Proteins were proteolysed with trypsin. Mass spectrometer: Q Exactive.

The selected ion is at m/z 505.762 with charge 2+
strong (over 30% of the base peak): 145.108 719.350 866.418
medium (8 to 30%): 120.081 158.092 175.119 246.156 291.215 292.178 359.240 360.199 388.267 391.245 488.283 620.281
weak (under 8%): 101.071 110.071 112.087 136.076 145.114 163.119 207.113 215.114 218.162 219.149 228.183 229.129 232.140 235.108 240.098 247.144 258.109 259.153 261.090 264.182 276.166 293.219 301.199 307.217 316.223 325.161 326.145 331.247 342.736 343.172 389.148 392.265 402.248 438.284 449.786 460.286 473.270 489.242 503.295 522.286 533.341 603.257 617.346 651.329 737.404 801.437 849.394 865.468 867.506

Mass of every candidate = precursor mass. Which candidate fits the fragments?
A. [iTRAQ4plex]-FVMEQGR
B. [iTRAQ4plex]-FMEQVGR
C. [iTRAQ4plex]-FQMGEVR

A, i.e. [iTRAQ4plex]-FVMEQGR.

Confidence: 0.99
Explained peaks:
- y1+, 175.119
- y2+, 232.140
- y3+, 360.199
- y4+, 489.242
- y5+, 620.281
- y6+, 719.350
- b1+, 292.178
- b2+, 391.245
- b3+, 522.286
- b4+, 651.329
- y1-NH3+, 158.092
- y2-NH3+, 215.114
- y3-NH3+, 343.172
- y5-NH3+, 603.257
- a1+, 264.182
- MEQ internal, 389.148
- Q immonium, 101.071
- R-NH3 immonium, 112.087
- F immonium, 120.081
- cleaved tag, 145.108